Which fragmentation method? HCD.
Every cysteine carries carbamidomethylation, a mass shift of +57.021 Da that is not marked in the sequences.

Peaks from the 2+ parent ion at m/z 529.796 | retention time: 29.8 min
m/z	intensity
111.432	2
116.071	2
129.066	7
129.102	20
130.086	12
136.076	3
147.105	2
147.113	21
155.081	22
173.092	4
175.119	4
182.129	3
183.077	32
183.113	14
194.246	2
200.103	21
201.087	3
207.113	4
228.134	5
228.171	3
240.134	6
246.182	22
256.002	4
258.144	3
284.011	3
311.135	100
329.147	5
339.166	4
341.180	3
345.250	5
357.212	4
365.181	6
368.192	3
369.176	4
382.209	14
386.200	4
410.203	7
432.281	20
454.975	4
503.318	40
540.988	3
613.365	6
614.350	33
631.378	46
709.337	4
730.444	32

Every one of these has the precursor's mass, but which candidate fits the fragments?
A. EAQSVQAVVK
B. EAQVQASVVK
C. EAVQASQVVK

Candidate B. Matched b and y ions stand at 6 for A, 9 for B and 5 for C.

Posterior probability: 99%
Assignments: 147.11 y1; 246.18 y2; 345.25 y3; 432.28 y4; 503.32 y5; 631.38 y6; 730.44 y7; 201.09 b2; 329.15 b3; 129.10 y1-H2O; 130.09 y1-NH3; 228.17 y2-H2O; 613.37 y6-H2O; 614.35 y6-NH3; 357.21 y7-NH3^2; 183.08 b2-H2O; 311.14 b3-H2O; 410.20 b4-H2O; 173.09 a2; 200.10 internal AQ; 228.13 internal QV; 240.13 internal ASV-H2O; 258.14 internal ASV